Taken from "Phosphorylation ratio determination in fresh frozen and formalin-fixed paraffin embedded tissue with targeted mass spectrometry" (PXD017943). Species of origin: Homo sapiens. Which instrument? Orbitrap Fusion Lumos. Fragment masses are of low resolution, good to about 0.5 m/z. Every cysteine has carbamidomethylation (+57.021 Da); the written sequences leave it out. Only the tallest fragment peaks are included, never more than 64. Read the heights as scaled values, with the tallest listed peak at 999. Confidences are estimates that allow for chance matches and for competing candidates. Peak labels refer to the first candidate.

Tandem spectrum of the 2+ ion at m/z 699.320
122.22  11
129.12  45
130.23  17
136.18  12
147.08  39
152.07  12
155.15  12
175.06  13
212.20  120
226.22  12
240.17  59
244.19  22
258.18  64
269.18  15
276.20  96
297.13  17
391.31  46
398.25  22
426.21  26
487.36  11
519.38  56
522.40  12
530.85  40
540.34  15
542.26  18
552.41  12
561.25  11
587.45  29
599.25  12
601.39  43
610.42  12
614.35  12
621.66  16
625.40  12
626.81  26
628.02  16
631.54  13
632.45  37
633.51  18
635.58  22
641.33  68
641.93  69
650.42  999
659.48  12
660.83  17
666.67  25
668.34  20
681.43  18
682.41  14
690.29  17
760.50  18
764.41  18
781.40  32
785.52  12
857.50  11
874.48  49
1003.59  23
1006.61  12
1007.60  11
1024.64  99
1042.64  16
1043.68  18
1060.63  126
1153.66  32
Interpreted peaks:
| m/z | ion |
|---|---|
| 147.08 | y1 +K |
| 276.20 | y2 +E |
| 635.58 | y11^2+ |
| 129.12 | y1-H2O |
| 258.18 | y2-H2O |
| 240.17 | b2-NH3 |
| 668.34 | b6-NH3 |
| 1024.64 | b10-H3PO4 |
| 1153.66 | b11-H3PO4 |
| 650.42 | prec-H3PO4^2+ |
Suggested sequence: QKEEGLQAS[Phospho]AEK (98%)
PTMs: phosphorylation on S9
Formula: C54H93N16O25P
Monoisotopic mass: 1396.6235 Da
Bond coverage: 3 of 11
Source protein: Ankyrin-2 (ANK2, Q01484)
Organism: Homo sapiens